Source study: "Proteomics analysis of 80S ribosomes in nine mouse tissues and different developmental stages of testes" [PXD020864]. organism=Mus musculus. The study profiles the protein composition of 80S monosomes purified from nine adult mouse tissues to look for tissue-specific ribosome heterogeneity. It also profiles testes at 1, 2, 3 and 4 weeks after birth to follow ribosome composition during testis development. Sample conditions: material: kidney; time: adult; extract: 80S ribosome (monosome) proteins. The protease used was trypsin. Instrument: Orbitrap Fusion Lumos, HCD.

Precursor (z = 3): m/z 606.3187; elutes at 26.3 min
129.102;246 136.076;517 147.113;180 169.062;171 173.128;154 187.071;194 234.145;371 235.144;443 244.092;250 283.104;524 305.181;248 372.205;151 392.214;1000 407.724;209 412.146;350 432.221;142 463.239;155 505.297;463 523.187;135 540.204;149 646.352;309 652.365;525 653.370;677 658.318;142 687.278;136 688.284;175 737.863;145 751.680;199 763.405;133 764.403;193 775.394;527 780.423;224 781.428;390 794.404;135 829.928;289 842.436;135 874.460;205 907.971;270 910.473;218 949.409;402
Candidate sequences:
#1 ERKDEIATVETINNGK [fairly high]
Modified residues: none; Molecular formula: C75H129N23O29; Calculated mass: 1815.9327 Da; Matched intensity: 18%; From protein: 4-trimethylaminobutyraldehyde dehydrogenase (Aldh9a1, Q9JLJ2); Protein's organism: Mus musculus; Precursor neutral mass: 1815.934 Da
Annotation:
775.394 → y7
646.352 → y6
129.102 → y1-H2O
874.460 → y8
147.113 → y1
463.239 → b8-H2O^2
658.318 → b5
432.221 → y4
842.436 → b7